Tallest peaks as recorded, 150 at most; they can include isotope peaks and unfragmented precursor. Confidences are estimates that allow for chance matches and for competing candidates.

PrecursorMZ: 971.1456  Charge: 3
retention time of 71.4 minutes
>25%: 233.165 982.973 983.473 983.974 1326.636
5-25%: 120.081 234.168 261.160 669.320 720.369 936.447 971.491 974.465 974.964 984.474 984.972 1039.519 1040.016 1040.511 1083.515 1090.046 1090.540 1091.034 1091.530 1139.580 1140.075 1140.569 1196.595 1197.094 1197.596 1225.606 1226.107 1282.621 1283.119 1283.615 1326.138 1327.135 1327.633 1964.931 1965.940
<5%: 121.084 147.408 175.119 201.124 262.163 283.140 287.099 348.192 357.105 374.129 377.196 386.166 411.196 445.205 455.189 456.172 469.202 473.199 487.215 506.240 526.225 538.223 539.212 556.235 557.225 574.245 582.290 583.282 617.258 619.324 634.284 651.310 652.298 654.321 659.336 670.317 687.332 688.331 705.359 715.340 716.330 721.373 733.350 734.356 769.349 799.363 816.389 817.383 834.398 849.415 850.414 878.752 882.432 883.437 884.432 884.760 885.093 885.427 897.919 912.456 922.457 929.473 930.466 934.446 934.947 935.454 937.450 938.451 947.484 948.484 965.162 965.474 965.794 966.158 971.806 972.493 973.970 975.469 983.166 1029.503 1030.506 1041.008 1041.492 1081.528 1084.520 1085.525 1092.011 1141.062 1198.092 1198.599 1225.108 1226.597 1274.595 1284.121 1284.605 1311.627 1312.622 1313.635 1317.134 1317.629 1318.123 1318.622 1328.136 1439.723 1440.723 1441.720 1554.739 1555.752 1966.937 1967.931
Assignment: FLSN[+0.9840]GNVTIPGQQDKDLFSETLEAMR
Probability: 99%
Other candidates: none in contention
Modified residues: deamidation on N4
Matched intensity: 87%
Bonds covered: 20 of 25
Observed mass: 2910.415 Da
Order not shown by the fragments: F1-L2, G5-N6, G11-Q13, A24-M25
Ion assignments:
y17(2+) iso1 983.473
y17(2+) 982.973
y17(2+) iso2 983.974
a2 233.165
y24(2+) iso1 1326.636
y17(2+) iso3 984.474
imm(F) 120.081
y24(2+) iso2 1327.135
y19(2+) iso1 1090.540
b2 261.160
y24(2+) 1326.138
y19(2+) 1090.046
y19(2+) iso2 1091.034
y18(2+) iso1 1040.016
y24(2+) iso3 1327.633
y18(2+) 1039.519
y23(2+) iso1 1283.119
y8 936.447
y17 iso1 1965.940
y10 1196.595
y9 1083.515
y18(2+) iso2 1040.511
y23(2+) iso2 1283.615
y20(2+) iso1 1140.075
y17 1964.931
y10 iso1 1197.596
y19(2+) iso3 1091.530
y22(2+) iso1 1225.606
y23(2+) 1282.621
y17-NH3(2+) 974.465
y22(2+) iso2 1226.107
y20(2+) 1139.580
y20(2+) iso2 1140.569
a2 iso1 234.168
y17-NH3(2+) iso1 974.964
y6 720.369
y11 1311.627
y17 iso2 1966.937
y9 iso1 1084.520
y22(2+) 1225.108
b3 348.192
y8 iso1 937.450
y24(3+) iso1 884.760
y23(2+) iso3 1284.121
y24-NH3(2+) iso1 1318.123
b9-H2O 929.473
b7 733.350
int. PGQQD 526.225
y16(2+) 934.446
y24-NH3(2+) 1317.629
int. PGQQDK 654.321
y24(3+) iso2 885.093
y11 iso1 1312.622
y24(3+) 884.432
y3 377.196
y18(2+) iso3 1041.008
b9 947.484
b4-H2O 445.205
y1 175.119
y16(2+) iso1 934.947
y17-NH3(2+) iso2 975.469
y17-H2O(2+) 973.970
y24-NH3(2+) iso2 1318.622
y7 849.415
b2 iso1 262.163
y24(3+) iso3 885.427
p-NH3(3+) 965.474
int. SN[+0.9840]GN 374.129
y12 1439.723
b8-H2O 816.389
b8 834.398
y12 iso1 1440.723
b7-NH3 716.330
b6 634.284
y20(2+) iso3 1141.062
int. QDKD 487.215
y6 iso1 721.373
y16(2+) iso2 935.454
y24-H2O(2+) 1317.134
y4 506.240
int. N[+0.9840]GN 287.099
y9 iso2 1085.525
imm(F) iso1 121.084
b7 iso1 734.356
int. PGQ 283.140
y19-NH3(2+) 1081.528
y10 iso2 1198.599
b7-H2O 715.340
y5 619.324
int. N[+0.9840]GNV 386.166
y13 1554.739
b9 iso1 948.484
int. LS 201.124
b6-NH3 617.258
y17 iso3 1967.931
y8 iso2 938.451
y11 iso2 1313.635
a7 705.359
y13 iso1 1555.752
y12 iso2 1441.720
y7 iso1 850.414
int. PGQQ 411.196

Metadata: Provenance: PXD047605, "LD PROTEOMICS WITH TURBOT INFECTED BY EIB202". The sample is from Scophthalmus maximus. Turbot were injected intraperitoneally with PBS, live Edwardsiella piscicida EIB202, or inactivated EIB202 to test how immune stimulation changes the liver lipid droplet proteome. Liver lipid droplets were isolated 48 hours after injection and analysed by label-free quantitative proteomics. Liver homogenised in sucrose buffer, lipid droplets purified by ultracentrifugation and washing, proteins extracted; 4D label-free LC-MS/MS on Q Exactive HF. Sample conditions: material: liver lipid droplets; time: 48 hours post-injection; treatment: PBS injection (control). Proteins were proteolysed with trypsin. Note that the data were acquired on Q Exactive HF with HCD fragmentation.